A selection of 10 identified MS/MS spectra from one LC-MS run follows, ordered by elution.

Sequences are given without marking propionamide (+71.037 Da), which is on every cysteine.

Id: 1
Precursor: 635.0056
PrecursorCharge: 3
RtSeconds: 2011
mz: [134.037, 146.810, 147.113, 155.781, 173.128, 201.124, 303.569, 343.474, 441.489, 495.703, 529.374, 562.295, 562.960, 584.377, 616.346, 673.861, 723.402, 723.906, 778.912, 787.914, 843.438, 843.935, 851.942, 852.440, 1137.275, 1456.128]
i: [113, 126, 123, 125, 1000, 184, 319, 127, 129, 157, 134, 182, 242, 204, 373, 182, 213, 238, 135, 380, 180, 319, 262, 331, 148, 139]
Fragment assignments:
y1+ +K 147.113
y5+ 584.377
y10++ 616.346
y11++ +D 673.861
y12++ +V 723.402
y13++ +E 787.914
y14++ +Q 851.942
b2+ +SL 201.124
y13-H2O++ 778.912
y14-NH3++ 843.438
a2+ 173.128
y12++ isotope 723.906
y14-NH3++ isotope 843.935
y14++ isotope 852.440
Rank 1: SLQEVDERPQHPLQVK
Confidence: 90%
Monoisotopic mass: 1901.9959 Da; Precursor error: -0.5 ppm; Explained intensity: 68%; Protein match: Phosphatidylethanolamine-binding protein 1 (PEBP1, P13696)

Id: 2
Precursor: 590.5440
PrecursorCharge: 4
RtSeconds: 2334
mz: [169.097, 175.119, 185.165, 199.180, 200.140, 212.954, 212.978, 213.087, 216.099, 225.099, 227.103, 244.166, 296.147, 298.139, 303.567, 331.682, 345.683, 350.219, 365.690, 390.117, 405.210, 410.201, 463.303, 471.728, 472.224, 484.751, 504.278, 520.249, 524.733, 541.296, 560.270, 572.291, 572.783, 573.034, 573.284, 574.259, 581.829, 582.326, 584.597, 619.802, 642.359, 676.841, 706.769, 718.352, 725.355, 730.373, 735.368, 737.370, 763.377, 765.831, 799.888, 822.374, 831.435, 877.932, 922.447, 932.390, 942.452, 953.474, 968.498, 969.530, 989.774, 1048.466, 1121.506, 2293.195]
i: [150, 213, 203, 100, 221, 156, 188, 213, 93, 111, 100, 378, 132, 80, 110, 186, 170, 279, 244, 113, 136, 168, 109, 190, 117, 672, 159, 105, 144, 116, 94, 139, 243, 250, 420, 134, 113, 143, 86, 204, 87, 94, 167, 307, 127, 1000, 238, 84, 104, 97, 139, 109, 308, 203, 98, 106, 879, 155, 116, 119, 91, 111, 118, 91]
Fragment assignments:
y1+ +R 175.119
y3+ +TE 405.210
y4+ +V 504.278
y6+ +PE 730.373
y6++ 365.690
y8+ +PD 942.452
y8++ 471.728
y14++ 735.368
y15++ +E 799.888
y17++ +GV 877.932
y22+++ 763.377
y22++++ 572.783
b2+ +AP 169.097
b3+ +E 298.139
y22++++ isotope 573.034
y22++++ 2nd isotope 573.284
Rank 1: APELGHGVEGGN[Deamidated]VAKPDPEVTER
Confidence: 90%
Monoisotopic mass: 2358.1452 Da; Precursor error: +0.7 ppm; Explained intensity: 38%; Protein match: Hemopexin (HPX, Q3SZV7)

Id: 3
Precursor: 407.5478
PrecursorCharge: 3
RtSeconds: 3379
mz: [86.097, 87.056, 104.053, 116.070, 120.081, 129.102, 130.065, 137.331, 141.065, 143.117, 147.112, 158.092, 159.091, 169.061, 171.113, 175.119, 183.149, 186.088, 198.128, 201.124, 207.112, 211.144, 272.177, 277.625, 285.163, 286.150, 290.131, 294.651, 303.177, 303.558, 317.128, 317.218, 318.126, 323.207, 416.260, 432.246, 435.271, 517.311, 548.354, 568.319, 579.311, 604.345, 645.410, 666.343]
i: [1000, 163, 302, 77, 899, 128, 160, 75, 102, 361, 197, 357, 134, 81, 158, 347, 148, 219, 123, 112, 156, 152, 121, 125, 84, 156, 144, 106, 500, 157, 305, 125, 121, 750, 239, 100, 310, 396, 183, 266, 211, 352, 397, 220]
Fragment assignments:
y1+ +R 175.119
y2+ +Q 303.177
y3+ +I 416.260
y4+ +T 517.311
y5+ +S 604.345
b2+ +NA 186.088
b3+ +M 317.128
y2-NH3+ 286.150
b2-NH3+ 169.061
a1+ 87.056
a2+ 158.092
int. LS 201.124
int. MW-CO 290.131
int. MW 318.126
immonium L/I 86.097
immonium M 104.053
immonium W 159.091
Rank 1: NAMWLSTIQR with an M+1 precursor
Confidence: 99%
Monoisotopic mass: 1218.6179 Da; Explained intensity: 46%; Protein match: UDP-glucuronosyltransferase (LOC100138004, E1BBB3)

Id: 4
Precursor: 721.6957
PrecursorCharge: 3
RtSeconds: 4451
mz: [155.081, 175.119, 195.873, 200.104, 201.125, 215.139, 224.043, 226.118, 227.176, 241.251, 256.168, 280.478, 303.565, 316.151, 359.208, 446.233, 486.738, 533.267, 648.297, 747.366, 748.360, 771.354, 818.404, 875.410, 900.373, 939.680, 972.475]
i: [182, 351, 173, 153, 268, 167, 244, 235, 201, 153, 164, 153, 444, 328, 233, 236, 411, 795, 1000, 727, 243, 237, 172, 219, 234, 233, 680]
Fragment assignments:
y1+ +R 175.119
y3+ +PS 359.208
y4+ +S 446.233
y5+ +S 533.267
y6+ +D 648.297
y7+ +V 747.366
y8+ +A 818.404
y9+ +G 875.410
y10+ +P 972.475
y10++ 486.738
b3+ +LAA 256.168
y15-H2O++ 771.354
int. PG 155.081
int. LS 201.125
int. PGA 226.118
Rank 1: LAAFLSLEETDPGAVDSSPSR with an M+1 precursor
Confidence: 99%
Monoisotopic mass: 2161.0539 Da; Explained intensity: 68%; Protein match: ATP-binding cassette sub-family C member 6 (ABCC6, G5E626)

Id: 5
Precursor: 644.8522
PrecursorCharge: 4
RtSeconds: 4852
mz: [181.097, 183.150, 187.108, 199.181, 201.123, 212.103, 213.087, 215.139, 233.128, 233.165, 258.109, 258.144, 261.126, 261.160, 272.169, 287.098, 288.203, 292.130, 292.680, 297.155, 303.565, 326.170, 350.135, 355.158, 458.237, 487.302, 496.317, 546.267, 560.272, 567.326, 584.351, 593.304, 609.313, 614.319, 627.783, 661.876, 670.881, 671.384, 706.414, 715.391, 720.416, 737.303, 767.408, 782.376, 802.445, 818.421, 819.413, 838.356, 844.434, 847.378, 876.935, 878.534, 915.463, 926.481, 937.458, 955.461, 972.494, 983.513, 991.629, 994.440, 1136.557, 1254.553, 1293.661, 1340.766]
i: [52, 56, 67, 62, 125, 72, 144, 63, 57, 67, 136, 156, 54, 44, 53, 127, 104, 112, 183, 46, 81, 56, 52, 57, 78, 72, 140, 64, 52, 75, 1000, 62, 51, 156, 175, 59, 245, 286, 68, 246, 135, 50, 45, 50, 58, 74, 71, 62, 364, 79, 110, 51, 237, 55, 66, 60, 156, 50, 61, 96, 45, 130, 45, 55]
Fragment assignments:
y2+ +LR 288.203
y4+ +AQ 487.302
y5+ +P 584.351
y5++ 292.680
y6+ +M 715.391
y7+ +E 844.434
y8+ +Q 972.494
b9+ 991.629
b9++ 496.317
b12+ +FSD 1340.766
b12++ 670.881
b13++ +V 720.416
y5-NH3+ 567.326
y8-NH3+ 955.461
b12-H2O++ 661.876
int. SL 201.123
int. PN 212.103
int. IF-CO 233.165
int. QE 258.109
int. IF 261.160
int. YQ 292.130
int. PAQ 297.155
int. FSD 350.135
b12++ isotope 671.384
Rank 1: KLKPNPSLIFSDVYQEMPAQLR with an M+2 precursor
Confidence: 90%
Monoisotopic mass: 2573.3676 Da; Explained intensity: 55%; Protein match: 2-oxoisovalerate dehydrogenase subunit alpha, mitochondrial (BCKDHA, P11178)

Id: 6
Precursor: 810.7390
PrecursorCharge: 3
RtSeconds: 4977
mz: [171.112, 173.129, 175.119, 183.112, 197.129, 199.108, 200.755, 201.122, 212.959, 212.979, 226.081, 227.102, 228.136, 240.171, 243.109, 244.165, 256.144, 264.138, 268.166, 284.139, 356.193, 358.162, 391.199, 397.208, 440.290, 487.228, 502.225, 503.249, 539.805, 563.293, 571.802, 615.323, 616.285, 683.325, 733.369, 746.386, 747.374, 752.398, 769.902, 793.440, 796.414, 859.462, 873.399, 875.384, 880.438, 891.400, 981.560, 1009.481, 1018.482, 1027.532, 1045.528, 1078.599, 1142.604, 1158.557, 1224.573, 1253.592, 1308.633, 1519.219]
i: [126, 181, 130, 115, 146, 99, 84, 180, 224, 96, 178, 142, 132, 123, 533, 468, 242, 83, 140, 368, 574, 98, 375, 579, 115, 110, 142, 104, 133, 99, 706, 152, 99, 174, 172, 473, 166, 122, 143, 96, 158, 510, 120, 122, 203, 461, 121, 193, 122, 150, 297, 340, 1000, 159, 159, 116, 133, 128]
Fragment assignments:
y2+ +PK 244.165
y3+ +M[Oxidation] 391.199
y6+ +NQI 746.386
y7+ +L 859.462
y9+ +PW 1142.604
y9++ 571.802
y13++ 769.902
b2+ +NQ 243.109
b3+ +L 356.193
b4+ +M 487.228
b7+ +EQF 891.400
b10+ +PGI 1158.557
y5-NH3+ 615.323
y9-CH4SO+ 1078.599
y9-CH4SO++ 539.805
y9-NH3++ 563.293
b2-NH3+ 226.081
b7-H2O+ 873.399
int. GI 171.112
int. EP-CO 199.108
int. EP 227.102
int. PW-CO 256.144
int. PGI 268.166
int. PW 284.139
int. PGIE 397.208
int. EQFP 502.225
Rank 1: NQLMEQFPGIEPWLNQIM[Oxidation]PK with an M+1 precursor
Confidence: 99%
Monoisotopic mass: 2428.1919 Da; Explained intensity: 65%; Protein match: PUA domain-containing protein (LOC515358, A0AAA9SNR2)

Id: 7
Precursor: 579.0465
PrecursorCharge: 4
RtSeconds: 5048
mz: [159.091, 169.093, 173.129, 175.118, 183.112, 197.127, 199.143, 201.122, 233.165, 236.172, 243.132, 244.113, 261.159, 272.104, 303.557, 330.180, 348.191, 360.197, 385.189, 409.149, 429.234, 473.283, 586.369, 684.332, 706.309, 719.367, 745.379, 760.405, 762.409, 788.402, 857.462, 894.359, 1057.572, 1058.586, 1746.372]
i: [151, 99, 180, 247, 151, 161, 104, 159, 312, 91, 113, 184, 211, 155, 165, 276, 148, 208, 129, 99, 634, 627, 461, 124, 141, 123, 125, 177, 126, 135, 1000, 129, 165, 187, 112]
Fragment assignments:
y1+ +R 175.118
y3+ +NA 360.197
y4+ +L 473.283
y5+ +I 586.369
y6+ +C 760.405
y7+ +P 857.462
y7++ 429.234
y9+ +SL 1057.572
b4+ 409.149
b8+ 894.359
int. LS-CO 173.129
int. LS-H2O 183.112
int. LS 201.122
int. FL-CO 233.165
int. IE 243.132
int. PC-CO 244.113
int. FL 261.159
int. PC 272.104
int. FLS-H2O 330.180
int. FLS 348.191
int. LPC 385.189
Rank 1: GMYGIENEVFLSLPCILNAR with an M+3 precursor
Confidence: 90%
Monoisotopic mass: 2309.1548 Da; Explained intensity: 76%; Protein match: L-lactate dehydrogenase B chain (LDHB, Q5E9B1)

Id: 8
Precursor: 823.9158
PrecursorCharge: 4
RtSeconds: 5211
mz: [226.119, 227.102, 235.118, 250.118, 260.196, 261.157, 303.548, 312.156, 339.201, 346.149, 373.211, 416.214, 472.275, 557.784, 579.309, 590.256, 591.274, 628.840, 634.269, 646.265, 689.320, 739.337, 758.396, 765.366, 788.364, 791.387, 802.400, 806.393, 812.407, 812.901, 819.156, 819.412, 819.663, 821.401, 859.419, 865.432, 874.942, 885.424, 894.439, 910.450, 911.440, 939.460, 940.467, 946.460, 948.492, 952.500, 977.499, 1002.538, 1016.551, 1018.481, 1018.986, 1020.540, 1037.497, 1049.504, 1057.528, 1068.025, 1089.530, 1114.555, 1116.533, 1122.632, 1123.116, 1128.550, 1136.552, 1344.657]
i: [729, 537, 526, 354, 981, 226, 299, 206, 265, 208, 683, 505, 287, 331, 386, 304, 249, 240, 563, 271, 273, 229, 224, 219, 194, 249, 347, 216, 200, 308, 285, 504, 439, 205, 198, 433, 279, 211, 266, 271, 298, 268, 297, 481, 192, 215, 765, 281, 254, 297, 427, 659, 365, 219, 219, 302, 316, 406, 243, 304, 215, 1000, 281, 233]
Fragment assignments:
y2+ +LK 260.196
y10+ 977.499
y11+ +H 1114.555
y11++ 557.784
y17++ 946.460
y19++ +SG 1018.481
y20++ +V 1068.025
y21++ +H 1136.552
b2+ +HP 235.118
b9+ 1020.540
b10++ +H 579.309
b11++ +V 628.840
b19++ 1089.530
b21+++ +HG 791.387
y8-H2O++ 416.214
b3-H2O+ 346.149
b9-H2O+ 1002.538
b16-H2O++ 865.432
p-H2O++++ 819.156
p-NH3++++ 819.412
p-NH3++++ isotope 819.663
y19++ isotope 1018.986
Rank 1: HPELPLAVYHVSGEFAMLWHGAQAGAFDLK with an M+1 precursor
Confidence: 90%
Monoisotopic mass: 3290.6335 Da; Explained intensity: 42%; Protein match: Delta-aminolevulinic acid dehydratase (ALAD, Q58DK5)

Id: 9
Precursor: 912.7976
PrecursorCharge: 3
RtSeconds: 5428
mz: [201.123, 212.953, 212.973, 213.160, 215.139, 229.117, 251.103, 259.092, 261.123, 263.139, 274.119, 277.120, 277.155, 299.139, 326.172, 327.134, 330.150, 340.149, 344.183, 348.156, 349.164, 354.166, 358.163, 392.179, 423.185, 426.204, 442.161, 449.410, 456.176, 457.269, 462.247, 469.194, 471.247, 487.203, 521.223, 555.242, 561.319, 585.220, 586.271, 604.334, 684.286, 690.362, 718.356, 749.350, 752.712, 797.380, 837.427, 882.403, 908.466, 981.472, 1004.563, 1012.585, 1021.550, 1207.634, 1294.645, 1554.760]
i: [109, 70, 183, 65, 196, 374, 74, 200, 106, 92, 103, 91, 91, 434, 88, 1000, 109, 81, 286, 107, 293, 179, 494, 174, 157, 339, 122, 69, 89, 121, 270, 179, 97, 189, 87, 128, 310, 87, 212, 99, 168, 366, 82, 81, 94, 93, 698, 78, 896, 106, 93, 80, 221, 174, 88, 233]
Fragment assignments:
y2+ +CR 349.164
y3+ +L 462.247
y4+ +V 561.319
y5+ +E 690.362
y6+ +F 837.427
y7+ +A 908.466
y8+ +L 1021.550
y9+ +W 1207.634
y10+ +S 1294.645
y12+ +PY 1554.760
b2+ +TL 215.139
b3+ +E 344.183
b4+ +L 457.269
b5+ +F 604.334
b3-H2O+ 326.172
int. SPY 348.156
int. PYSWLA 718.356
Rank 1: TLELFYDVLSPYSWLAFEVLCR with an M+1 precursor
Confidence: 99%
Monoisotopic mass: 2734.3717 Da; Explained intensity: 41%; Protein match: Glutathione S-transferase kappa (GSTK1, A0AAA9TW47)

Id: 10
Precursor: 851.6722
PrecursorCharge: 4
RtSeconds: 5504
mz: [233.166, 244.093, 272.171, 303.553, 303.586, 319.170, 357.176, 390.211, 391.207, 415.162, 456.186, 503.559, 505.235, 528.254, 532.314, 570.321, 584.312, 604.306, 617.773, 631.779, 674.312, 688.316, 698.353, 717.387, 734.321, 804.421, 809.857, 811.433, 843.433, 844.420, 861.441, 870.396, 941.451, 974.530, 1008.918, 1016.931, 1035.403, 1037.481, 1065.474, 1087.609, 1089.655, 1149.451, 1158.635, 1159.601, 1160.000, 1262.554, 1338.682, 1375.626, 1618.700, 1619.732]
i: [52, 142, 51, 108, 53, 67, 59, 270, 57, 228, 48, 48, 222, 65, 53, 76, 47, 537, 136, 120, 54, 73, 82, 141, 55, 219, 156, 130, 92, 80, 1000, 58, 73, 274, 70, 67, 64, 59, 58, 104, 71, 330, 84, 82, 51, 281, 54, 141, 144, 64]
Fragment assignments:
y3+ +SGR 319.170
y4+ +A 390.211
y5+ +D 505.235
y6+ +V 604.306
y7+ +L 717.387
y8+ +S 804.421
y9+ +G 861.441
y10+ +L 974.530
y11+ +L 1087.609
y12+ +A 1158.635
b2+ +DQ 244.093
b9+ 1035.403
b11+ +GG 1149.451
b12+ +I 1262.554
b12++ 631.779
b13+ +L 1375.626
b13++ 688.316
b15+ +NE 1618.700
b15++ 809.857
b19++ 1016.931
y9-H2O+ 843.433
y9-NH3+ 844.420
int. LNE 357.176
int. PMAD 415.162
Rank 1: DQDFHSGTFGGILNEPMADLVALLGSLVDASGR with an M+1 precursor
Confidence: 99%
Monoisotopic mass: 3401.6562 Da; Explained intensity: 74%; Protein match: Carnosine dipeptidase 1 (CNDP1, F1MWP9)

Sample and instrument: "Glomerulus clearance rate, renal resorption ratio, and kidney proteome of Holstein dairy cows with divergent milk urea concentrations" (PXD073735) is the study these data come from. Sample source (organism): Bos taurus. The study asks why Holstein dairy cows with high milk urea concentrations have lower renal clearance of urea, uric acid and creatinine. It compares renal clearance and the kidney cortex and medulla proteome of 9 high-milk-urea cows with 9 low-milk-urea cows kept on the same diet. The sample: strain: German Holstein; material: kidney cortex and medulla; medium: total mixed ration, 15% crude protein. Proteins were digested with trypsin. Data acquired on Q Exactive HF.